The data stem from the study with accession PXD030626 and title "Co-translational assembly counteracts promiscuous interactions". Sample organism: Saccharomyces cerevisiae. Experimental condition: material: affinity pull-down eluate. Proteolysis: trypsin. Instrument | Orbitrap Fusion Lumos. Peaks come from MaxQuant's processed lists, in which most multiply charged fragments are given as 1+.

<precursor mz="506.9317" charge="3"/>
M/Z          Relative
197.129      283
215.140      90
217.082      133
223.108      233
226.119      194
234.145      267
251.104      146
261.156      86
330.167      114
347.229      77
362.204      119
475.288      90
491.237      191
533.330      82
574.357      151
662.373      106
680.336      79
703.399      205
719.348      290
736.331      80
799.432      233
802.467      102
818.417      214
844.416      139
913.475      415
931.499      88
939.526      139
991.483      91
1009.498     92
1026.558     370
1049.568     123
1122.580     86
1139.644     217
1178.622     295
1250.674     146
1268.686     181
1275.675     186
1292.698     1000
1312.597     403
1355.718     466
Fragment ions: [(215.140, "y4-NH3^2"), (223.108, "a2"), (234.145, "y2"), (251.104, "b2"), (330.167, "internal-SEI"), (347.229, "y3"), (533.330, "y5"), (662.373, "y6"), (799.432, "y7"), (913.475, "y8"), (1026.558, "y9"), (1139.644, "y10"), (1250.674, "y11-H2O"), (1268.686, "y11"), (1355.718, "y12")]
Peptide: YSEIINHESVISK
Est. probability: 99%
Modified residues: none | Molecular formula: C67H107N17O23 | Theoretical neutral mass: 1517.7726 Da | Mass error: +0.5 ppm | Bonds covered: 10 of 12 | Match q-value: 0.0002 | Protein: E3 ubiquitin-protein ligase BRE1 (BRE1, Q07457) | Position in protein: 463-475